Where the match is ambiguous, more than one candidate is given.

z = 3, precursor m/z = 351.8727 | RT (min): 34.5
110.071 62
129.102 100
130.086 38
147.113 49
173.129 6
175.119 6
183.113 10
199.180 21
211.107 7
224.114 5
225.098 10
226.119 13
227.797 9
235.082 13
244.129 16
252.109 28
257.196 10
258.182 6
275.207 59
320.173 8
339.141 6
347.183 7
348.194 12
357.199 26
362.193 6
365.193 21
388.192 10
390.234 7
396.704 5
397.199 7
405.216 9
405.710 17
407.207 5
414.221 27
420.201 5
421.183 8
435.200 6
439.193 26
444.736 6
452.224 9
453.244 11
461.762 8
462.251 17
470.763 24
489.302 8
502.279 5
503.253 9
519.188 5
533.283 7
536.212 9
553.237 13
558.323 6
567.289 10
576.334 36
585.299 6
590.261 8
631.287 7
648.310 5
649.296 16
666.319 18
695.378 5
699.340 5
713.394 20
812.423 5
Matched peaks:
m/z 147.113: y1 +K
m/z 275.207: y2 +K
m/z 390.234: y3 +D
m/z 489.302: y4 +V
m/z 576.334: y5 +S
m/z 713.394: y6 +H
m/z 357.199: y6++
m/z 414.221: y7++ +N
m/z 470.763: y8++ +L
m/z 129.102: y1-H2O
m/z 130.086: y1-NH3
m/z 257.196: y2-H2O
m/z 258.182: y2-NH3
m/z 558.323: y5-H2O
m/z 695.378: y6-H2O
m/z 348.194: y6-H2O++
m/z 405.216: y7-H2O++
m/z 405.710: y7-NH3++
m/z 461.762: y8-H2O++
m/z 462.251: y8-NH3++
m/z 199.180: a2
m/z 224.114: internal-NH-CO
m/z 225.098: internal-HS
m/z 244.129: internal-DK
m/z 252.109: internal-NH
m/z 339.141: internal-NHS
m/z 365.193: internal-LNH
m/z 439.193: internal-HSVD
m/z 452.224: internal-LNHS
m/z 110.071: Imm-H
Potential peptides:
1) ILNHSVDKK (confident, 99%)
Mods: none; Cleavages seen: 8 of 8; Source protein: Chromodomain-helicase-DNA-binding protein 4 (Chd4, Q6PDQ2); Taxon: Mus musculus; Residues the ladder does not order: none

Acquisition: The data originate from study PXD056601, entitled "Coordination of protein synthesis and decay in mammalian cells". The biological source of the sample is Mus musculus. The peptides result from digestion with trypsin. The fragmentation method was HCD, and the measurements were made on Orbitrap Exploris 480.